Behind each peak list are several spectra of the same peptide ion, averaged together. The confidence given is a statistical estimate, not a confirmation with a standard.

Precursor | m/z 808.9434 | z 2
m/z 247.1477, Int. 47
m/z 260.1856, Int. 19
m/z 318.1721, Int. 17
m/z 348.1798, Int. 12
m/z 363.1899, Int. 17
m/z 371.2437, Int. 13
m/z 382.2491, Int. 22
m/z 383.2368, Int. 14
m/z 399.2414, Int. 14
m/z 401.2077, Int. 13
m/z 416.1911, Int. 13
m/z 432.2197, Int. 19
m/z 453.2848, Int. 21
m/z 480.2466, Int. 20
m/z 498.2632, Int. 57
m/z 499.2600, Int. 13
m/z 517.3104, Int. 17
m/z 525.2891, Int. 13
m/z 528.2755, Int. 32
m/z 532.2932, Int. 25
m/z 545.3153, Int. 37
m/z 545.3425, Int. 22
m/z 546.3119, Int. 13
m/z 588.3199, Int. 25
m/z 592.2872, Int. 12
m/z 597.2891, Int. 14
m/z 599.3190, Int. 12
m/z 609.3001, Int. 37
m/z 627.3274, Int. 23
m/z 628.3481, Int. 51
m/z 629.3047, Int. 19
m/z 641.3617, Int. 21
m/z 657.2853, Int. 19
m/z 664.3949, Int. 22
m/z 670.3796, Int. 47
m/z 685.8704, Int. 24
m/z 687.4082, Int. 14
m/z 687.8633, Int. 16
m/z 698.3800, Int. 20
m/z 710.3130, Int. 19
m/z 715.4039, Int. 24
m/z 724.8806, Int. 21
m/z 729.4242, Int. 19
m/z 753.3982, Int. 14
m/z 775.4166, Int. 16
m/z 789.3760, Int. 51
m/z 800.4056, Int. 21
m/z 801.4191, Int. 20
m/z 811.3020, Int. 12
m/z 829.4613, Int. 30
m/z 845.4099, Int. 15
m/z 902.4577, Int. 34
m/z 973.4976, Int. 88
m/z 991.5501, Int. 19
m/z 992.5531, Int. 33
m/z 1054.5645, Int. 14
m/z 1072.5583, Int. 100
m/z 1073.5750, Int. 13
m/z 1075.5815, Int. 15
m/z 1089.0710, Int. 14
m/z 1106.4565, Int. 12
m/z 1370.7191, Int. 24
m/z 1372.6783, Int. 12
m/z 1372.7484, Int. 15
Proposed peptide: FVANLVALYQN(+0.98)HVK [98%]
Order not shown by the fragments: F1-V2, H12-K14
Peak labels: [(1072.5583, "y(9)"), (973.4976, "y(8)"), (498.2632, "y(4)"), (789.3760, "y(6)"), (247.1477, "b(2)"), (609.3001, "y(5)-NH3"), (545.3153, "b(5)"), (902.4577, "y(7)"), (528.2755, "b(5)-NH3"), (685.8704, "y(12)++"), (715.4039, "b(7)"), (1370.7191, "y(12)"), (627.3274, "b(6)-NH3"), (800.4056, "parent-NH3++"), (480.2466, "y(4)-H2O"), (698.3800, "b(7)-NH3"), (991.5501, "b(9)"), (432.2197, "b(4)"), (318.1721, "b(3)"), (517.3104, "a(5)"), (687.4082, "a(7)"), (383.2368, "y(3)"), (546.3119, "b(5) isotope"), (499.2600, "y(4) isotope"), (1073.5750, "y(9) isotope")]

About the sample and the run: The sample analysed here came from Zea mays. Ions fragmented via CID.